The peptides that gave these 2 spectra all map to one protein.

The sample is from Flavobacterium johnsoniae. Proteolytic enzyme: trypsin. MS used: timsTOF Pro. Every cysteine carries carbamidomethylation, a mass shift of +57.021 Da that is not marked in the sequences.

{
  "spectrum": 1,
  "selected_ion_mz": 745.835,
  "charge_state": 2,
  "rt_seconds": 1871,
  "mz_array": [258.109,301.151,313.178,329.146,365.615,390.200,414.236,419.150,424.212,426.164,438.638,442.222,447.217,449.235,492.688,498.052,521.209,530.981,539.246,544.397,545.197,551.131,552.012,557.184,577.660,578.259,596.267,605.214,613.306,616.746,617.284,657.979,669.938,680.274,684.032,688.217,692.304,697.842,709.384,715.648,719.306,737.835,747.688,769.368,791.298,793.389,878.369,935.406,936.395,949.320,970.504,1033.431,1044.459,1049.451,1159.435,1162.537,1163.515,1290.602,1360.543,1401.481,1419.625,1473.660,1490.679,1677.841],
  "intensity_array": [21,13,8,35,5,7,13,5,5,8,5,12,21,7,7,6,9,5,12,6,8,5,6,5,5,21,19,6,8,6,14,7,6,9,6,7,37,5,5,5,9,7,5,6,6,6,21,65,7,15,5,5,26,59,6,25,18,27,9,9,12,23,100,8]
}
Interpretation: AEGALNGWNMGGDAK
Reliability: 99%
Fragment matches:
- y4+, 390.20
- y5+, 447.22
- y6+, 578.26
- y7+, 692.30
- y8+, 878.37
- y9+, 935.41
- y10+, 1049.45
- y11+, 1162.54
- y12++, 617.28
- y13+, 1290.60
- y14+, 1419.63
- b3+, 258.11
- b4+, 329.15
- b5+, 442.22
- b7+, 613.31
- b10+, 1044.46
- b5-H2O+, 424.21
- b6-NH3+, 539.25
- b7-NH3+, 596.27
- a4+, 301.15
- a5+, 414.24
- p+, 1490.68

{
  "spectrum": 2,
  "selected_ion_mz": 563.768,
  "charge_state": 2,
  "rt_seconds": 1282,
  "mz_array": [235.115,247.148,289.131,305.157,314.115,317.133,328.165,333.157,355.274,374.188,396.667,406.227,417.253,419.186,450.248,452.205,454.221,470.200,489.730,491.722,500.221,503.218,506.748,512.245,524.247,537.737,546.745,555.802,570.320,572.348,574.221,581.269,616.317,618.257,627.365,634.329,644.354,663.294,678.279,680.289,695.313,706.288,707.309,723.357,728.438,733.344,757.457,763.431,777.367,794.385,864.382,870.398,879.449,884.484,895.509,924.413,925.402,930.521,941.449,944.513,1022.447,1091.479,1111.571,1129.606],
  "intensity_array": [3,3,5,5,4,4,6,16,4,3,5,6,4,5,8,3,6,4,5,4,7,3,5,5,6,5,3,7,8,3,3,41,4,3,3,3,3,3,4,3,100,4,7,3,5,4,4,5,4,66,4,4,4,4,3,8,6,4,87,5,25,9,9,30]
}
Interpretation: NAFVNGYEGR
Reliability: 99%
Fragment matches:
- y4+, 524.25
- y5+, 581.27
- y6+, 695.31
- y7+, 794.39
- y8+, 941.45
- y9++, 506.75
- b3+, 333.16

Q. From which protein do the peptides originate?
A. RagB/SusD domain protein (Fjoh_2044, A5FI96).

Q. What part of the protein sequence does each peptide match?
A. NAFVNGYEGR (99-108), AEGALNGWNMGGDAK (366-380).

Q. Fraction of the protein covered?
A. Coverage 5% (25/532 residues).